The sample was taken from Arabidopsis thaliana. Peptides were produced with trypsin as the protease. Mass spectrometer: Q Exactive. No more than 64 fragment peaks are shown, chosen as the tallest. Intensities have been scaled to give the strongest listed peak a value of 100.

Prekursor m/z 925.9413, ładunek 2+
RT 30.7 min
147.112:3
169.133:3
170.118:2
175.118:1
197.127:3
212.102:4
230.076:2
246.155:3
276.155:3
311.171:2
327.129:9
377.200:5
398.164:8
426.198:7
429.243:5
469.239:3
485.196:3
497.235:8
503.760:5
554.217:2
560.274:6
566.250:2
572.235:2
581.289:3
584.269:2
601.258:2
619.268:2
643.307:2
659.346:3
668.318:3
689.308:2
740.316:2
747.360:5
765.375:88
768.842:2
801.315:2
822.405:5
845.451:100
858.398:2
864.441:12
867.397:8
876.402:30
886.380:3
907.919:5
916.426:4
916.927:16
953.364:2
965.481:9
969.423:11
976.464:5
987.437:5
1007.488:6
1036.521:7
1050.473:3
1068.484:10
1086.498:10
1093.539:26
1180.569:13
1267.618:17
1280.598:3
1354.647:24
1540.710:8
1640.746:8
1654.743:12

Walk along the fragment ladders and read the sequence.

Converting the precursor at m/z 925.9413 (2+) to neutral mass gives 1849.868 Da.

Take water plus a proton (19.018) as the start and read the y series from the C-terminus:
y1 147.112: +128.094 = K
y2 276.155: +129.043 = E
y3 377.200: +101.045 = T
y5 581.289: +204.089 = a gap (could be F + G, in either order)
y6 668.318: +87.029 = S
y7 765.375: +97.057 = P
y8 864.441: +99.066 = V
y9 965.481: +101.040 = T
y10 1036.521: +71.040 = A
y11 1093.539: +57.018 = G
y12 1180.569: +87.030 = S
y13 1267.618: +87.049 = S
y14 1354.647: +87.029 = S
y? 1540.710: +186.063 = a gap (could be W, or A + D, or E + G, in either order)
y? 1654.743: +114.033 = N
Interval from the last y ion to the full peptide (MH+): 196.13 = a gap (could be P + V, in either order)

b series (read from the N-terminus; start 1.007, a proton):
b2 197.127: +196.120 = a gap (could be P + V, in either order)
b3 311.171: +114.044 = N
b4 426.198: +115.027 = D
b5 497.235: +71.037 = A
b6 584.269: +87.034 = S
b? 886.380: +302.111 = an unread stretch
b? 987.437: +101.057 = T
b? 1086.498: +99.061 = V

Sequence with mass gaps: {196.120}NDASSSGATVPS{204.089}TEK.

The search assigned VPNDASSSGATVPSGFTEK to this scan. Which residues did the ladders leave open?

196.120 Da is VP, whose residues add up to 196.121.
204.089 Da is GF, whose residues add up to 204.090.
The whole peptide comes to 1849.869 Da, against 1849.868 measured.

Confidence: 99%
Labelled peaks: [(147.112, "y_1"), (276.155, "y_2"), (377.200, "y_3"), (581.289, "y_5"), (668.318, "y_6"), (765.375, "y_7"), (864.441, "y_8"), (965.481, "y_9"), (1036.521, "y_10"), (1093.539, "y_11"), (1180.569, "y_12"), (1267.618, "y_13"), (1354.647, "y_14"), (1540.710, "y_16"), (1654.743, "y_17"), (876.402, "y_18++"), (197.127, "b_2"), (311.171, "b_3"), (426.198, "b_4"), (497.235, "b_5"), (584.269, "b_6"), (886.380, "b_10"), (987.437, "b_11"), (1086.498, "b_12"), (747.360, "y_7-H2O"), (867.397, "y_18-H2O++"), (566.250, "b_6-H2O"), (740.316, "b_8-H2O"), (969.423, "b_11-H2O"), (1068.484, "b_12-H2O"), (169.133, "a_2"), (469.239, "a_5"), (916.927, "p-H2O++"), (212.102, "int PN"), (230.076, "int ND"), (327.129, "int PND"), (398.164, "int PNDA"), (485.196, "int PNDAS"), (619.268, "int PSGFTE")]